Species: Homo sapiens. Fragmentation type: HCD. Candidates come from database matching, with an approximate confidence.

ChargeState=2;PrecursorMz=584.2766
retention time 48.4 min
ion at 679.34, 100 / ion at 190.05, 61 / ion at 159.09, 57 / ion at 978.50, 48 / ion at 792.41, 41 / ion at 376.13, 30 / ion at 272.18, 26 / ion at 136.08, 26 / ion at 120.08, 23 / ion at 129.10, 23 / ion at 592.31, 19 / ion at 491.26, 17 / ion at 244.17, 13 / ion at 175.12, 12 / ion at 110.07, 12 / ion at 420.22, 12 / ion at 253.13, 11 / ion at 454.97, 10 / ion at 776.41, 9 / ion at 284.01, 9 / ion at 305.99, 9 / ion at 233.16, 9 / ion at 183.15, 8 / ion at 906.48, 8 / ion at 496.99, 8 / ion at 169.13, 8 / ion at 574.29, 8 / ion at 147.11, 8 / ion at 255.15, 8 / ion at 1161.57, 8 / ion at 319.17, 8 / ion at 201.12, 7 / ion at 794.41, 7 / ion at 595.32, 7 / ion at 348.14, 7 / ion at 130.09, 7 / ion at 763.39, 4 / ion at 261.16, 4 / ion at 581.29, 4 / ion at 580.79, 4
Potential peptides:
#1 [Acetyl]-M[Oxidation]WLSTATGSR: secure, 99%
Mods: acetylation on the N-terminus and oxidation on M1
Calculated monoisotopic mass: 1166.5390 Da
Explained intensity: 61%
Cleavages seen: 8 of 9
Species: Homo sapiens
Observed mass: 1166.539 Da
Fragment matches: 159.09: W immonium | 175.12: y1 | 190.05: b1 | 201.12: internal LS | 319.17: y3 | 348.14: a2 | 376.13: b2 | 420.22: y4 | 491.26: y5 | 574.29: y6-H2O | 592.31: y6 | 679.34: y7 | 792.41: y8 | 978.50: y9